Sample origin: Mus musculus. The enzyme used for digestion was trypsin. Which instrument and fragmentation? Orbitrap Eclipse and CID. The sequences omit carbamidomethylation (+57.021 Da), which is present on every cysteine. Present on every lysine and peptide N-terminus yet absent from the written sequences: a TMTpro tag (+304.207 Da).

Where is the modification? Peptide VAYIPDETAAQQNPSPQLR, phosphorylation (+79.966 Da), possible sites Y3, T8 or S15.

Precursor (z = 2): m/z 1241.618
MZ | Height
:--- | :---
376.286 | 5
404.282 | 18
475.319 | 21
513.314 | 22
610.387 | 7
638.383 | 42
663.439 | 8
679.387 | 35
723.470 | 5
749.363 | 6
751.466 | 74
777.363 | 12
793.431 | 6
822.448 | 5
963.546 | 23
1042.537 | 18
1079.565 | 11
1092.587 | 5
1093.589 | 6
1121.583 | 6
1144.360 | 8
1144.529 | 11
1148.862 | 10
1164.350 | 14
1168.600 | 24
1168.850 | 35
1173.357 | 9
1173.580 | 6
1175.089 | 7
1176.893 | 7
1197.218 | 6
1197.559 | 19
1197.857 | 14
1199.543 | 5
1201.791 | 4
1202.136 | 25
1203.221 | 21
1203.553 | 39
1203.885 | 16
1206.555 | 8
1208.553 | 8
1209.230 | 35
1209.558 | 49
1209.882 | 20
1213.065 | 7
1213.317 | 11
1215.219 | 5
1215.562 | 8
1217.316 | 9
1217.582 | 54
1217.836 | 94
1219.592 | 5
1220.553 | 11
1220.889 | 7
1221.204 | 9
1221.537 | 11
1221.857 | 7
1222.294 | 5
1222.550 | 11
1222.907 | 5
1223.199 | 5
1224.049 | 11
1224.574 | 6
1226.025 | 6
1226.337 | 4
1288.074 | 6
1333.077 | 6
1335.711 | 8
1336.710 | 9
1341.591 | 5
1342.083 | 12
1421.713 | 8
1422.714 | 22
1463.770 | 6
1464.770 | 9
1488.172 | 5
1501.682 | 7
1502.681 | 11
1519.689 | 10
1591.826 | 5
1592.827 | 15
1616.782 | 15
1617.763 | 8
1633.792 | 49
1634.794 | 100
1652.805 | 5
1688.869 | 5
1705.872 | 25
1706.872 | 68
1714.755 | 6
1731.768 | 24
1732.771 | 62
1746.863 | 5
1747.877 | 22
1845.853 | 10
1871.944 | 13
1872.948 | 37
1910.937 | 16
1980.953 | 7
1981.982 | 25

The site that agrees with y6 at 777.363, b10 at 1335.711 and b13 at 1705.872 is S15 and not T8. b3 at 638.383, b4 at 751.466 and b13 at 1705.872 can be explained by S15 but not by Y3. Assigned site S15: VAYIPDETAAQQNPS[Phospho]PQLR.

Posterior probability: 99%
What each peak is:
513.314 y4
777.363 y6 +PS[Phospho]
1519.689 y13
1731.768 y15 +PD
404.282 b1 +V
475.319 b2 +A
638.383 b3 +Y
751.466 b4 +I
963.546 b6 +PD
1092.587 b7 +E
1335.711 b10 +TAA
1463.770 b11 +Q
1591.826 b12 +Q
1705.872 b13 +N
679.387 y6-H3PO4
793.431 y7-H3PO4
1421.713 y13-H3PO4
1501.682 y13-H2O
1633.792 y15-H3PO4
1714.755 y15-NH3
1746.863 y16-H3PO4
1871.944 b15-H3PO4
376.286 a1
610.387 a3
723.470 a4
1093.589 b7 13C
1336.710 b10 13C
1464.770 b11 13C
1502.681 y13-H2O 13C